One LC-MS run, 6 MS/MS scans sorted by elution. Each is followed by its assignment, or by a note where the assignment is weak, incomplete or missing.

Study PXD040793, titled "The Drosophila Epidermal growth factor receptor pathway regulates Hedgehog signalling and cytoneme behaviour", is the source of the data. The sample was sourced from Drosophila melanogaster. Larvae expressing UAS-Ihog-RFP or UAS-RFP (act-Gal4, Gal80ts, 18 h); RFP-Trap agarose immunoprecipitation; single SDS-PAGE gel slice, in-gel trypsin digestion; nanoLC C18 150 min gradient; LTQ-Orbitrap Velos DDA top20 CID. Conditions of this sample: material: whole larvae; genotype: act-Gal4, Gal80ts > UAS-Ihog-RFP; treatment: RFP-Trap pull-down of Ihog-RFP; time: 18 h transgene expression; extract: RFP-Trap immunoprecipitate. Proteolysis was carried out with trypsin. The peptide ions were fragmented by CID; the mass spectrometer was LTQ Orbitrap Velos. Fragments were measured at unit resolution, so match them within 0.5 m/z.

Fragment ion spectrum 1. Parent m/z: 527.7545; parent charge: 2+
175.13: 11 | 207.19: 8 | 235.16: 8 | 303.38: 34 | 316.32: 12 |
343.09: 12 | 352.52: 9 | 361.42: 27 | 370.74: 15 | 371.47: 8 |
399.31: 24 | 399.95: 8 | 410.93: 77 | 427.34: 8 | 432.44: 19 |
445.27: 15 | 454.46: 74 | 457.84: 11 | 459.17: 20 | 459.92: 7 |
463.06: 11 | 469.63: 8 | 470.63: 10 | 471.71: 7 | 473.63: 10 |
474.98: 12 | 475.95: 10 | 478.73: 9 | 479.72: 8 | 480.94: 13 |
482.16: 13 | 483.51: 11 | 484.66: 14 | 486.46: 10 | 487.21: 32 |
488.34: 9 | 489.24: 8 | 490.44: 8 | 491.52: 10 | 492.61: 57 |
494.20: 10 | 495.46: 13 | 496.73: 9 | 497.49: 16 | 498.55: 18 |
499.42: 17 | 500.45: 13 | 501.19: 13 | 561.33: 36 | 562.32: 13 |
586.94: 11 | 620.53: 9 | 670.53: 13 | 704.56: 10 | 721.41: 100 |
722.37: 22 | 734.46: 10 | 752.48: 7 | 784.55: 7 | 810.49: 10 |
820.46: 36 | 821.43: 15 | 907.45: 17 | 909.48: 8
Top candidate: FSVC[Carbamidomethyl]EEKR (high, 98%)
Elemental formula: C44H71N13O15S
Theoretical neutral mass: 1053.4913 Da
Taxon: Drosophila melanogaster
Labelled peaks:
mz,ion
175.13,y1
207.19,a2
235.16,b2
303.38,y2
316.32,b3-H2O
361.42,y5^2
410.93,y6^2
454.46,y7^2
494.20,b4
561.33,y4
562.32,y4 iso1
721.41,y5
722.37,y5 iso1
752.48,b6
820.46,y6
821.43,y6 iso1
907.45,y7

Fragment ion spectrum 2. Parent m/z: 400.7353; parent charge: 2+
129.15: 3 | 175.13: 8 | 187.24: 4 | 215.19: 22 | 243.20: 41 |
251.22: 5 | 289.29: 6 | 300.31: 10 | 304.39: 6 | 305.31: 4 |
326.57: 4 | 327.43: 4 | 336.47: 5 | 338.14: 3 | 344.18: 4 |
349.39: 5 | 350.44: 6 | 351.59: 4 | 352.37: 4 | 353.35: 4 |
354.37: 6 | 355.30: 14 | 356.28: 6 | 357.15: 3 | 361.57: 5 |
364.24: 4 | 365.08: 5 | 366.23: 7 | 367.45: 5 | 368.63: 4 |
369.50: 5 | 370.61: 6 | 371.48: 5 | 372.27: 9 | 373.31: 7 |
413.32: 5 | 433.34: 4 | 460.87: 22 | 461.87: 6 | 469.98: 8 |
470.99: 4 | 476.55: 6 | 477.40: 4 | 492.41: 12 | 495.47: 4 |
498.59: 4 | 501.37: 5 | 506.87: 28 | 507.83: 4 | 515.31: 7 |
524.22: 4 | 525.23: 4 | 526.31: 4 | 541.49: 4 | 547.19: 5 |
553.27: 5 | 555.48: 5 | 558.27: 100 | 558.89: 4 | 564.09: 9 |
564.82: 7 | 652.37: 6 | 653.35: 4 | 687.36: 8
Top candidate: LEGIVNR (medium, 75%)
Labelled peaks:
mz,ion
175.13,y1
215.19,a2
243.20,b2
289.29,y2
300.31,b3
413.32,b4
501.37,y4
558.27,y5
687.36,y6

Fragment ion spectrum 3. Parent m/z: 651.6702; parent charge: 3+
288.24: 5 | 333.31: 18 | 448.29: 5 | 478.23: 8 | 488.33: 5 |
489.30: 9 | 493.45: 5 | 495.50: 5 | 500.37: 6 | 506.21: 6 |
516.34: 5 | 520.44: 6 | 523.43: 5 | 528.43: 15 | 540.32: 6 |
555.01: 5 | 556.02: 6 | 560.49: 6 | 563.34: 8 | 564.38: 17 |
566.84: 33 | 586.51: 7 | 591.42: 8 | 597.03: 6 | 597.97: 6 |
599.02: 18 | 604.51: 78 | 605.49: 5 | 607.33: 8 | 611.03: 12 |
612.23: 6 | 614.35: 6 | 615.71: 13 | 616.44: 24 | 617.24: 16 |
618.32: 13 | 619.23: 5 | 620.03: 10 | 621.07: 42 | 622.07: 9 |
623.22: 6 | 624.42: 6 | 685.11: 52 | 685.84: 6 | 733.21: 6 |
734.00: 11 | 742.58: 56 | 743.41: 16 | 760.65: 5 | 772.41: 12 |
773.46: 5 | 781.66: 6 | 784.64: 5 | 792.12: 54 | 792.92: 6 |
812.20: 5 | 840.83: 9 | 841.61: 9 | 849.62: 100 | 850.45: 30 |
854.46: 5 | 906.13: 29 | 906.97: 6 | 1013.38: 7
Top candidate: AAIDVDKIQARPGEGC[Carbamidomethyl]PR (high, 99%)
Elemental formula: C81H137N27O27S
Theoretical neutral mass: 1951.9898 Da
Taxon: Drosophila melanogaster
Labelled peaks:
mz,ion
478.23,b9^2
489.30,y4
500.37,y9^2
528.43,y14^3
564.38,y10^2
566.84,y15^3
591.42,b11^2
604.51,y16^3
621.07,y11^2
685.11,y12^2
742.58,y13^2
772.41,y7
773.46,y7 iso1
792.12,y14^2
849.62,y15^2
906.13,y16^2

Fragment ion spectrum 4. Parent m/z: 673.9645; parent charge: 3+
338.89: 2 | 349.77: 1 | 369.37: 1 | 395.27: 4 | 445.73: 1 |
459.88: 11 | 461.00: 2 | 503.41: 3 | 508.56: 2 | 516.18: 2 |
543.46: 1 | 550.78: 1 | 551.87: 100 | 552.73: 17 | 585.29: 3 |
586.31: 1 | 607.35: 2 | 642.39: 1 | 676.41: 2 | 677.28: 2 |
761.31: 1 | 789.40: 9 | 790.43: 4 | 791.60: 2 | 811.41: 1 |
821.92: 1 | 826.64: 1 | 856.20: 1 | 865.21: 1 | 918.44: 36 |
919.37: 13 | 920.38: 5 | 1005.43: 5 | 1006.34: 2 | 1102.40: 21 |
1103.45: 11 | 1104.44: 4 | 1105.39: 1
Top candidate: unassigned

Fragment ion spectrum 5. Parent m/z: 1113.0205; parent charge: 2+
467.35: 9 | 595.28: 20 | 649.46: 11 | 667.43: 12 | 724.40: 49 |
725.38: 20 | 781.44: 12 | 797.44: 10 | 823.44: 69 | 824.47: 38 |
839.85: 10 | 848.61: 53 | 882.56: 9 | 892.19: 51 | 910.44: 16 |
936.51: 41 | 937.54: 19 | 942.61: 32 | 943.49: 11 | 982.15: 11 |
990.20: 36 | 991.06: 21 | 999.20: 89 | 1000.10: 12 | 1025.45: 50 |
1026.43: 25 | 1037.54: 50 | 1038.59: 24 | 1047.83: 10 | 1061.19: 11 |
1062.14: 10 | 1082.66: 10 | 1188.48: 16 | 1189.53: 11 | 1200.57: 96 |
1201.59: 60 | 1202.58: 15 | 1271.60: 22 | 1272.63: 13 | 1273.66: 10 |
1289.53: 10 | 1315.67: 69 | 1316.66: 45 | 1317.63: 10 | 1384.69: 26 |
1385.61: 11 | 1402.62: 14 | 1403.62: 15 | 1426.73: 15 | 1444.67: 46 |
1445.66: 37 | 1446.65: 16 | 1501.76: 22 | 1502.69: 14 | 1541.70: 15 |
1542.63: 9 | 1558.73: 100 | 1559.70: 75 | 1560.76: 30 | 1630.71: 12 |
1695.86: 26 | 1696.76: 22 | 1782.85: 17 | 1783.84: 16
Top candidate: no peptide assigned

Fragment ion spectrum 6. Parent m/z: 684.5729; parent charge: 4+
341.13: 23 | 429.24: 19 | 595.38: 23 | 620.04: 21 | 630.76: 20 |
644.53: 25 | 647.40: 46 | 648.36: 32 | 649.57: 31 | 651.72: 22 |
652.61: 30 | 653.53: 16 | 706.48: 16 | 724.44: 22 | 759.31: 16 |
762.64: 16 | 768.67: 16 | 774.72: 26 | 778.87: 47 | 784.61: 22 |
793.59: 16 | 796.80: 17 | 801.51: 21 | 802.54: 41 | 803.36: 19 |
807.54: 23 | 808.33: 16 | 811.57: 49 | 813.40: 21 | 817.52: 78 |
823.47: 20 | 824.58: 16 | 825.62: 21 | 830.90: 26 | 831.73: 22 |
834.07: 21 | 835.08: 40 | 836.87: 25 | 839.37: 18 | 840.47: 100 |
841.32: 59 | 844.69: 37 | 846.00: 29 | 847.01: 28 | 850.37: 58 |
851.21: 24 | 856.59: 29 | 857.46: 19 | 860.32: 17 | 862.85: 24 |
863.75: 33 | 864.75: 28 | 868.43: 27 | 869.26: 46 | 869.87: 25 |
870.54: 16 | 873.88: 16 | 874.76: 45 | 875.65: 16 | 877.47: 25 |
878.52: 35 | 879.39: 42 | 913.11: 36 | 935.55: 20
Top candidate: none found